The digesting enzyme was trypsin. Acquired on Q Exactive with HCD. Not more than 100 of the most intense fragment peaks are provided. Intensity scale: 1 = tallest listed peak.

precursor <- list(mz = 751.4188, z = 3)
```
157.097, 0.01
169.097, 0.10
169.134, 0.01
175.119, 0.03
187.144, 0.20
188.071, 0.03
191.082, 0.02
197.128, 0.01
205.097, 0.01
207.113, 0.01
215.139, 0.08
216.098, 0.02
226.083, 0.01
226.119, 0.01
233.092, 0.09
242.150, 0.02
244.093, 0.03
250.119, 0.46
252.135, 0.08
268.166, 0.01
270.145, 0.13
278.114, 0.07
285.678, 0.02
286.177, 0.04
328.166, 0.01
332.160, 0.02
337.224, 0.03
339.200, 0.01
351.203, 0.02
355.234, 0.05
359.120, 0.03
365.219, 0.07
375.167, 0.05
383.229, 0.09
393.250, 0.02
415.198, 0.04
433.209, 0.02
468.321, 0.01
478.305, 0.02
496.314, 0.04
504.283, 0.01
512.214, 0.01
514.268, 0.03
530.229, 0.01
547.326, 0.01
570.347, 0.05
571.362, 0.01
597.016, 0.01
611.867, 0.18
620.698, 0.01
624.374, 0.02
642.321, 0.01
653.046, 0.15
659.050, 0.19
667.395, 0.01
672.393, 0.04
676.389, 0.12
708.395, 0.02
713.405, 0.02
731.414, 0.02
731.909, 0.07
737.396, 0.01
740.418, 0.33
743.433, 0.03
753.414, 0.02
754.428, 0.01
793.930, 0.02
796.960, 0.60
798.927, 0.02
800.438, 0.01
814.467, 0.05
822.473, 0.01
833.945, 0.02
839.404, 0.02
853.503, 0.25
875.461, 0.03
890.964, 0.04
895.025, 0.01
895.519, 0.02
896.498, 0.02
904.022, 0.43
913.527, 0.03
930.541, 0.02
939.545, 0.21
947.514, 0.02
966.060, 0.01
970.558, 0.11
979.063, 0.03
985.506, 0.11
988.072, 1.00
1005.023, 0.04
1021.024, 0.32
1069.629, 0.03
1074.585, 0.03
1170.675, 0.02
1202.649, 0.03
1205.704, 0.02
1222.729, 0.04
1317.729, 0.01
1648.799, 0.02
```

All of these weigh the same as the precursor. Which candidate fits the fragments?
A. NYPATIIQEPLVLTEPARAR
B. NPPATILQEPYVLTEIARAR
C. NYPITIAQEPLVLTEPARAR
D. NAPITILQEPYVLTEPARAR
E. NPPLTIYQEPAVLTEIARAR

It's A: NYPATIIQEPLVLTEPARAR. Count the b and y ions that match: 16 for A, 1 for B, 13 for C, 5 for D and 1 for E.

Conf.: 0.99
Identified fragments:
ion	m/z
y18 2+	988.072
y14 2+	796.960
a2	250.119
y16 2+	904.022
y13 2+	740.418
y15 2+	853.503
y17 2+	939.545
y18 3+	659.050
y11 2+	611.867
int(PAT)	270.145
y12 2+	676.389
int(PA)	169.097
int(PATI)	383.229
int(PAT-H2O)	252.135
b2	278.114
y13-NH3 2+	731.909
b3	375.167
y5	570.347
int(IIQ)	355.234
y11	1222.729
int(PATII)	496.314
y18-H2O 2+	979.063
y8	913.527
y1	175.119
int(YPAT)	433.209
y11-NH3	1205.704
y13-H2O 2+	731.414
y19 3+	713.405
y17-H2O 2+	930.541
y8-NH3	896.498
int(PATIIQ)	624.374
int(YPA)	332.160
y5 2+	285.678
y8-H2O	895.519
int(IQ)	242.150
b5-NH3	530.229
b6-H2O	642.321
y16-H2O 2+	895.025
y7	800.438
Looks chimeric with: TIAYGYIRDPSGGPVSLDFVK, 3+, precursor 752.40. Ions: b2 215.139, b3 286.177, y3 393.250, y6 708.395, y12 1202.649